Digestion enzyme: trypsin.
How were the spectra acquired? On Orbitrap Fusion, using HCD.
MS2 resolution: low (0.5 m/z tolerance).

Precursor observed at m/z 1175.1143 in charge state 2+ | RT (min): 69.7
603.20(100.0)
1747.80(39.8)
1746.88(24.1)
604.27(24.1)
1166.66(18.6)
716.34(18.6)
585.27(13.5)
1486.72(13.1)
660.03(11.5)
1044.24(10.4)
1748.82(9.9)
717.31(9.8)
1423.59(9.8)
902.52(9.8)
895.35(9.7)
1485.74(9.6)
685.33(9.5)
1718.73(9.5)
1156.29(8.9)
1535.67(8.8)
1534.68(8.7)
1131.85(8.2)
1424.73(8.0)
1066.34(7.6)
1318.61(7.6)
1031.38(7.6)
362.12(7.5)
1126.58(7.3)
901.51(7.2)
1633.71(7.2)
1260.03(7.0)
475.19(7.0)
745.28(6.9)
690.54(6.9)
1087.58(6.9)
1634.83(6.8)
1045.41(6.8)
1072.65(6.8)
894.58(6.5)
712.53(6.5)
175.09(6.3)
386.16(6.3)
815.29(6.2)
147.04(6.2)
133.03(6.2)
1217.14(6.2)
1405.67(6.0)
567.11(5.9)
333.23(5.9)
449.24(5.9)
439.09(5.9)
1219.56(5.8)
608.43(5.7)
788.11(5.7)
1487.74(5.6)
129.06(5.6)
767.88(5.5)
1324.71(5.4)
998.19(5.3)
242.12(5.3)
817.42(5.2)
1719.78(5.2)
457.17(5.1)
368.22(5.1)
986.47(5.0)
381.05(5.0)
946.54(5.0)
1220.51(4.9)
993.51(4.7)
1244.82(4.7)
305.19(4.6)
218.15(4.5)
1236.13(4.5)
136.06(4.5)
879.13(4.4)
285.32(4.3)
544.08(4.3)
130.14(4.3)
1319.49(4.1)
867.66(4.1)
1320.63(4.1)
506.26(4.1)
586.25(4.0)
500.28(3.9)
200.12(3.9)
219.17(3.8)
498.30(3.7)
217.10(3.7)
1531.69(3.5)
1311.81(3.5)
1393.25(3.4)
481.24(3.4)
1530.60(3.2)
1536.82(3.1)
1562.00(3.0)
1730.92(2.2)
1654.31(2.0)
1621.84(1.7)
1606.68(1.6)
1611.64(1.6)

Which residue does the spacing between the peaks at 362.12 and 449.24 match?
Gap: 87.12 | Match: serine (S) | Residue mass: 87.03

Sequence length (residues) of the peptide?
It contains 23 residues.

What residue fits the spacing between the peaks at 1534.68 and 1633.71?
Taking the difference yields 99.03, in agreement with valine (V), residue mass 99.07.

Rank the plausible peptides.
AFNLDVQRGAFVSEVLPGSGSAK
Confidence: 0.99

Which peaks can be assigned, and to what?
mz,ion
129.06,y1-H2O
147.04,y1
200.12,y2-H2O
218.15,y2
333.23,b3
362.12,y4
449.24,y5
506.26,y6
544.08,b5-NH3
585.27,y7-H2O
603.20,y7
604.27,y7 iso1
660.03,b12 2+
716.34,y8
717.31,y8 iso1
815.29,y9
895.35,y18 2+
1031.38,y11
1219.56,b11
1220.51,b11 iso1
1318.61,b12
1319.49,b12 iso1
1534.68,b14
1535.67,b14 iso1
1633.71,b15
1634.83,b15 iso1
1746.88,b16

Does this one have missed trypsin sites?
1, C-terminal to R8.

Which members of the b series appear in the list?
b3, b11, b12, b14, b15 and b16.

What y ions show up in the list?
y1, y2, y4, y5, y6, y7, y8, y9, y11 and y18.

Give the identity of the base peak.
The identity of the m/z 603.20 peak is y7: the last 7 residues (PGSGSAK), charge 1+.